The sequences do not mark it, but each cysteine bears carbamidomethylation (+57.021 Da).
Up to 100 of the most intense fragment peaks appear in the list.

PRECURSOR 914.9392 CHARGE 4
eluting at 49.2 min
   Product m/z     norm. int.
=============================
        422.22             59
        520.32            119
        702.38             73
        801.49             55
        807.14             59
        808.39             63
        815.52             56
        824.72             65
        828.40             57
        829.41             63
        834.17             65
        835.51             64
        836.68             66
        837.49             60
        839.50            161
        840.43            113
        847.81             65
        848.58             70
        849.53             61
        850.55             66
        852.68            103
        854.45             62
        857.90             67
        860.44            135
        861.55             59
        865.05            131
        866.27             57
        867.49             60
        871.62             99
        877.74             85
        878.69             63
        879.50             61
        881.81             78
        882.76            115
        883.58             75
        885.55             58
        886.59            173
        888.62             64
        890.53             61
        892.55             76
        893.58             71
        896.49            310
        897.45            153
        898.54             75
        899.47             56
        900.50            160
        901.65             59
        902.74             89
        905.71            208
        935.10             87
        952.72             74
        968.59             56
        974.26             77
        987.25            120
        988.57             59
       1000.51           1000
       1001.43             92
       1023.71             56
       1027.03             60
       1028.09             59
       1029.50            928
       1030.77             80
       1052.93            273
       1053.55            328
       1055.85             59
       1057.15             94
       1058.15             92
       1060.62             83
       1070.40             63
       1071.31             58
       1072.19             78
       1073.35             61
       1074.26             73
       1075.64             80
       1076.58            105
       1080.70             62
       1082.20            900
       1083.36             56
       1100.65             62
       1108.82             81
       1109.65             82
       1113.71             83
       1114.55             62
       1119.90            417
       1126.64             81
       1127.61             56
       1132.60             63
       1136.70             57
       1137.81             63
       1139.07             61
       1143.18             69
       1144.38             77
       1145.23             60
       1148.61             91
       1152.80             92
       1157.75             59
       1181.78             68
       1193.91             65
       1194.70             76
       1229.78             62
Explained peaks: 854.45 is b9; 935.10 is y26(3+); 987.25 is y19(2+); 1000.51 is y28(3+); 1029.50 is y29(3+); 1052.93 is y30(3+); 1060.62 is y20(2+); 1076.58 is y10; 1082.20 is y31(3+); 1119.90 is y32(3+); 1152.80 is y33(3+)
What it could be: {"ISVLSASPVSDVSYMFGSSQSLLHSSNSSHQSSSR as its M+1 isotope": "likely, 75%", "ISVLSASPVSDVSYMFGSSQ(deam)SLLHSSNSSHQSSSR": "unlikely, 5%"}

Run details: Fragmentation: CID; instrument: Orbitrap Fusion ETD. MS2 resolution: low (0.5 m/z tolerance). Source: synthetic peptides.